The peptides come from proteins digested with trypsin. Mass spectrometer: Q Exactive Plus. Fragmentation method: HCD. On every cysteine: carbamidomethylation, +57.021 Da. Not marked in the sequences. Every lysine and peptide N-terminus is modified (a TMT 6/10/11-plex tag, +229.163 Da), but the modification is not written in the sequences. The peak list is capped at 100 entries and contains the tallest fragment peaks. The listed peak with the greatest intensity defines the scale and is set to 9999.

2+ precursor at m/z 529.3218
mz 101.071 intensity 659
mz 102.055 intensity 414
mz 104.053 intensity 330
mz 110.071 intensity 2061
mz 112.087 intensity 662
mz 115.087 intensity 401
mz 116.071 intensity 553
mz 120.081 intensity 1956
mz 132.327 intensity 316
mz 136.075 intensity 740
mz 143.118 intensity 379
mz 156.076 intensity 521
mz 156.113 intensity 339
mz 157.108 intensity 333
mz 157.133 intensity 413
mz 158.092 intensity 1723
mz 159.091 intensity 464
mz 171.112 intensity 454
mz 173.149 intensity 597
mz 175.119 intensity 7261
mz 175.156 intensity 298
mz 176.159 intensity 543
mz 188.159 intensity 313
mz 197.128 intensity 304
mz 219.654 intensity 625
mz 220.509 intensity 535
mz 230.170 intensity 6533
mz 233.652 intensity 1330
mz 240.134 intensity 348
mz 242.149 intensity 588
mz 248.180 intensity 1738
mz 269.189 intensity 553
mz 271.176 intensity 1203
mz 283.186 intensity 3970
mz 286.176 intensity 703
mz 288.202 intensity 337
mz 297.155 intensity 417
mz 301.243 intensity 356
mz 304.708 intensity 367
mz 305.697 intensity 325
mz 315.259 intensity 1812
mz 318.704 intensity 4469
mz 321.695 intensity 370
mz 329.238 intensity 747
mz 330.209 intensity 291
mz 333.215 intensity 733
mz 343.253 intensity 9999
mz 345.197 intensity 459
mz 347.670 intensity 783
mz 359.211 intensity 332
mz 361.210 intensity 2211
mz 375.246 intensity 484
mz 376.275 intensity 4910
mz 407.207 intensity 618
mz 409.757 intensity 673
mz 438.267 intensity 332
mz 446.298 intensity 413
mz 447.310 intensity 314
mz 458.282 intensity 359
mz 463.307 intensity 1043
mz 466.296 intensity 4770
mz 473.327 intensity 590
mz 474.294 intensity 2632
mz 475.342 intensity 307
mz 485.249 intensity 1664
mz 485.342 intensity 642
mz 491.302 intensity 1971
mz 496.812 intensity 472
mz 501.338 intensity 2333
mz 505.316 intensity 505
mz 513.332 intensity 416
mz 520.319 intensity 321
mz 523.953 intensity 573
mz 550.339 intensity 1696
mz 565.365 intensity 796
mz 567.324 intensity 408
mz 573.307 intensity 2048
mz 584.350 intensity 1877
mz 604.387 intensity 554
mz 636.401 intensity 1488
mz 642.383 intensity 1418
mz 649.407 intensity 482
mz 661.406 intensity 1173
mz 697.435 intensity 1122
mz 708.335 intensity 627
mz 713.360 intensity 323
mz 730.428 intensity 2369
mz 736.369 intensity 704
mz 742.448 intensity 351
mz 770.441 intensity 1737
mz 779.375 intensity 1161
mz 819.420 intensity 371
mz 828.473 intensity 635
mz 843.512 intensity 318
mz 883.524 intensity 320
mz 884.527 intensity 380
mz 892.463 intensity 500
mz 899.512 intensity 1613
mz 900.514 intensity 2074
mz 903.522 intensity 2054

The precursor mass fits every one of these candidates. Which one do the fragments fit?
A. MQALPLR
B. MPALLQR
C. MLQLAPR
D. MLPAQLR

D
Matches among the b and y ions: 6 for A, 5 for B, 6 for C and 9 for D.

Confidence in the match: strong
Fragment ions: {"101.071": "Imm-Q", "104.053": "Imm-M", "112.087": "Imm-R-NH3", "157.108": "y1-H2O", "158.092": "y1-NH3", "175.119": "y1", "230.170": "whole tag", "271.176": "y2-NH3", "288.202": "y2", "297.155": "internal PAQ", "333.215": "a1", "361.210": "b1", "446.298": "a2", "474.294": "b2", "520.319": "precursor-H2O++", "567.324": "y5-NH3", "584.350": "y5", "642.383": "b4", "697.435": "y6", "742.448": "a5", "770.441": "b5", "883.524": "b6"}